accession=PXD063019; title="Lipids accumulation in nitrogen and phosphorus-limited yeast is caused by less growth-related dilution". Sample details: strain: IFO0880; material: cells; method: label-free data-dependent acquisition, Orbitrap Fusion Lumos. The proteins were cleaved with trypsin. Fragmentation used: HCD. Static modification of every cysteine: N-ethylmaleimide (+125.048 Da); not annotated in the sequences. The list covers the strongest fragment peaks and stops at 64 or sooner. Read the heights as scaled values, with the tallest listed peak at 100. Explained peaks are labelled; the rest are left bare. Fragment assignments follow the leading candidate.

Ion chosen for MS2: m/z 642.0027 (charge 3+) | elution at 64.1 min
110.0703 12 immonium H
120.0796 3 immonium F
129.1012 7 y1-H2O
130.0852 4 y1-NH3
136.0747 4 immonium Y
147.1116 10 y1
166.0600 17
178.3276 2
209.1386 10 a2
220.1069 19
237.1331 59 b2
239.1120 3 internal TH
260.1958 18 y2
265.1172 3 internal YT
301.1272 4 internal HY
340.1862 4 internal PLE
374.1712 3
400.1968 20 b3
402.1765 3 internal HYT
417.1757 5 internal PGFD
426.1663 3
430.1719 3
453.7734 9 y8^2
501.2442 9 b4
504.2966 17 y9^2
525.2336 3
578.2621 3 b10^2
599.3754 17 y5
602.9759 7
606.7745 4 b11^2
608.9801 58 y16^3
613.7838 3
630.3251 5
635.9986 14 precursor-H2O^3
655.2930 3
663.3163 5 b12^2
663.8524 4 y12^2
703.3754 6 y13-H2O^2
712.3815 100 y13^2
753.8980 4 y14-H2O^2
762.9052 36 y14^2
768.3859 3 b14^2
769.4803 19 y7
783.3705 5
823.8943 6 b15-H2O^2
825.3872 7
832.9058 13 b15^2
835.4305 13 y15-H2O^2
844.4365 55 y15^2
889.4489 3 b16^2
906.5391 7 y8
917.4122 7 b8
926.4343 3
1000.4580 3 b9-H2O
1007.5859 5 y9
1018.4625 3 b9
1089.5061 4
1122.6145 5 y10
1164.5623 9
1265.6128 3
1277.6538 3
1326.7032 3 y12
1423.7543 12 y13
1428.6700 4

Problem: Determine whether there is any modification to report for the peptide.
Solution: No modification to report.

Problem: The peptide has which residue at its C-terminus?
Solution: It is lysine (K).

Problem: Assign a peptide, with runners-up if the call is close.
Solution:
1. VHYTPGFDTHGLPLELK, probability 0.99